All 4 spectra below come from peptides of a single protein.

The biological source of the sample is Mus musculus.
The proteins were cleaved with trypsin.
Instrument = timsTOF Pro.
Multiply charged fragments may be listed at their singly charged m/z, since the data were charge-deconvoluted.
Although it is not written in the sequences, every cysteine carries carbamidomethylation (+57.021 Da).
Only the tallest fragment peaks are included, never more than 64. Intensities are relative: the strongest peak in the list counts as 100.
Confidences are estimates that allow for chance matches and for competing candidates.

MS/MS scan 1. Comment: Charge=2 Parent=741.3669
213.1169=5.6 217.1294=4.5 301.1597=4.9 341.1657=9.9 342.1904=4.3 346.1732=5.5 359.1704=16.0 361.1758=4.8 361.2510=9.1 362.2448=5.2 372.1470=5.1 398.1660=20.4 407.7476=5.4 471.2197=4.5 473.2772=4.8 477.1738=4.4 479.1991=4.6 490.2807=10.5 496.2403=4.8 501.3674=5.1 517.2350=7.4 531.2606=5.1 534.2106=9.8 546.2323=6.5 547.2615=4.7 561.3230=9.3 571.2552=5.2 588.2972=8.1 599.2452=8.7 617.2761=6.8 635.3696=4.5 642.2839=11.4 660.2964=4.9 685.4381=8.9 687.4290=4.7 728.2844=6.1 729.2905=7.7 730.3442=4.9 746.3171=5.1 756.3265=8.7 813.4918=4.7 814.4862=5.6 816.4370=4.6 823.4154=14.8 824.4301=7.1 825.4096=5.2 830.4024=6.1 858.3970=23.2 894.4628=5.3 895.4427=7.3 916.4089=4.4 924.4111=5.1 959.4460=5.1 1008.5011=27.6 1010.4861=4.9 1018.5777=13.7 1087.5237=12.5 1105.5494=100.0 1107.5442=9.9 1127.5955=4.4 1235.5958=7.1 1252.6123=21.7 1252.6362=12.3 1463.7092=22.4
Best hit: QTFPNADFAEITK
Certainty: 99%
Not ruled out: nothing close
Interpreted peaks: y(10) 1105.55 | y(9) 1008.50 | y(11) 1252.61 | internal-PNAD 398.17 | b(3)-H2O 359.17 | y(7) 823.42 | y(10)-H2O 1087.52 | b(6)-NH3 642.28 | y(4) 490.28 | y(5) 561.32 | y(3) 361.25 | b(7)-H2O 756.33 | y(11)-NH3 1235.60 | internal-TFP 346.17 | y(8) 894.46 | b(5)-NH3 571.26 | y(9)-NH3 2+ 496.24

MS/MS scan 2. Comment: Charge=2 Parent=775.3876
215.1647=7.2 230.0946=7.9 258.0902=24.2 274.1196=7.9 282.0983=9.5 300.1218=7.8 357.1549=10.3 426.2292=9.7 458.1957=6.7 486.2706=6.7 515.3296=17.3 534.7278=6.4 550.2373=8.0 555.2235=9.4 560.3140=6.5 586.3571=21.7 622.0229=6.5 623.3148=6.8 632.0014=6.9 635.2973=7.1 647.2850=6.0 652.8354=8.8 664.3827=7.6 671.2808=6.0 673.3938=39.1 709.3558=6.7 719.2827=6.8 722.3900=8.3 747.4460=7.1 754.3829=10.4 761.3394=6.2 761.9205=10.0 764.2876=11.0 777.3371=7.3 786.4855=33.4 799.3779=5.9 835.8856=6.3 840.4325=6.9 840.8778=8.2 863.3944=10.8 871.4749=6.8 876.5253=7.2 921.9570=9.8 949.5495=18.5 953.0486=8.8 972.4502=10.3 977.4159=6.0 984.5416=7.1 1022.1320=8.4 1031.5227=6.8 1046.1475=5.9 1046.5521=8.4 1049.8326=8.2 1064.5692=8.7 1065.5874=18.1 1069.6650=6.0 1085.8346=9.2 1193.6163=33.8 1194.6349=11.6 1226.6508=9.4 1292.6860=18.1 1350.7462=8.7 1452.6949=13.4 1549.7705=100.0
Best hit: PCVEDYLSAILNR
Certainty: 99%
Not ruled out: nothing close
Interpreted peaks: prec 1549.77 | y(6) 673.39 | y(10) 1193.62 | y(7) 786.49 | b(2) 258.09 | y(5) 586.36 | y(8) 949.55 | y(11) 1292.69 | y(4) 515.33 | y(12) 1452.69 | b(6) 764.29 | b(3) 357.15 | y(9) 1064.57 | y(9)-H2O 1046.55 | a(2) 230.09

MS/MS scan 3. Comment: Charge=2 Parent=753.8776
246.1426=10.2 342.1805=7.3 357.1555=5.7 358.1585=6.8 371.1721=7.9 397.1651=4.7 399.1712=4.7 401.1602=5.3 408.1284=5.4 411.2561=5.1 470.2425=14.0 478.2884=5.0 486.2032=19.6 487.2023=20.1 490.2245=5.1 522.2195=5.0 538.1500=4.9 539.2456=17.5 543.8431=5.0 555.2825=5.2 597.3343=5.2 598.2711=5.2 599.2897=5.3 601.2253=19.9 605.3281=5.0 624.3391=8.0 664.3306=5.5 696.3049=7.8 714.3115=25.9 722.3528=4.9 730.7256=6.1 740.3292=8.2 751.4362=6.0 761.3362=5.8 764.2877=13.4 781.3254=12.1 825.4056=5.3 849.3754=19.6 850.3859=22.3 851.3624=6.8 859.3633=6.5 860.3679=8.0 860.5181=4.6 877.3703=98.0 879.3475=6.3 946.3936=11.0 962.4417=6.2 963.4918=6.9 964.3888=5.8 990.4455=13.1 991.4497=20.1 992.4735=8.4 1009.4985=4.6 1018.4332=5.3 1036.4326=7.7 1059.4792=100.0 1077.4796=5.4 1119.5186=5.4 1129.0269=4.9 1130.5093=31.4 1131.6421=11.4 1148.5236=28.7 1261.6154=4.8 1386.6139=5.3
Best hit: LPCVEDYLSAILN
Certainty: 98%
Not ruled out: nothing close
Interpreted peaks: b(9)-H2O 1059.48 | b(7) 877.37 | b(10)-H2O 1130.51 | b(10) 1148.52 | b(6) 714.31 | internal-PCVED 601.23 | a(7) 849.38 | b(4) 470.24 | internal-PCVEDY 764.29 | b(8) 990.45 | y(2) 246.14 | b(3) 371.17 | b(6)-H2O 696.30 | b(7)-H2O 859.36 | internal-PCV 357.16 | b(9) 1077.48 | b(5) 599.29 | b(11) 1261.62

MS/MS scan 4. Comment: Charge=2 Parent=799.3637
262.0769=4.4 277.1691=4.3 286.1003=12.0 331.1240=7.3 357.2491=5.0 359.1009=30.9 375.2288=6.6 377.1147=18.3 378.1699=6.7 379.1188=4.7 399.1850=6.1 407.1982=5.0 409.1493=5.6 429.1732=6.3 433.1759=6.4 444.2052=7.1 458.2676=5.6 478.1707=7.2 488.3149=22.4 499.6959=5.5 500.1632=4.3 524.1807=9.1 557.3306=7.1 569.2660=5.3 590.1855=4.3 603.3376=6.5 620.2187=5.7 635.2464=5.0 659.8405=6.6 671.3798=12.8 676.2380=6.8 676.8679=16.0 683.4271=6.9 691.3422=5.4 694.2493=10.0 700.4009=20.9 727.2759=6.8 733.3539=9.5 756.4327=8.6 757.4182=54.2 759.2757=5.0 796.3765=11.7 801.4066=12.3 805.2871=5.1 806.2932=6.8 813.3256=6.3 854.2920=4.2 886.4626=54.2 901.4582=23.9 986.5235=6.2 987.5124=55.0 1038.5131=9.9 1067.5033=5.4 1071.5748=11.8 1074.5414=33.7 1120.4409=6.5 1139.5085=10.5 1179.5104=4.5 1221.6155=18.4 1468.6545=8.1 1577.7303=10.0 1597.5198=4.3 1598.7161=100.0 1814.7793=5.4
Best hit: DTCFSTEGPN(+0.98)LVTR
Certainty: 98%
Not ruled out: nothing close
Interpreted peaks: y(9) 987.51 | y(7) 757.42 | y(8) 886.46 | y(10) 1074.54 | b(3)-H2O 359.10 | y(4) 488.31 | y(6) 700.40 | y(11) 1221.62 | b(3) 377.11 | b(6)-H2O 694.25 | b(4) 524.18 | y(3) 375.23 | y(5) 603.34

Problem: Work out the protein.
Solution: Albumin (Alb, P07724).

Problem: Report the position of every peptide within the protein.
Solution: QTFPNADFAEITK (245-257), LPCVEDYLSAILN (470-482), PCVEDYLSAILNR (471-483), DTCFSTEGPNLVTR (589-602).

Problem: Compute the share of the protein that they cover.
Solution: 41 of 608 residues (7%).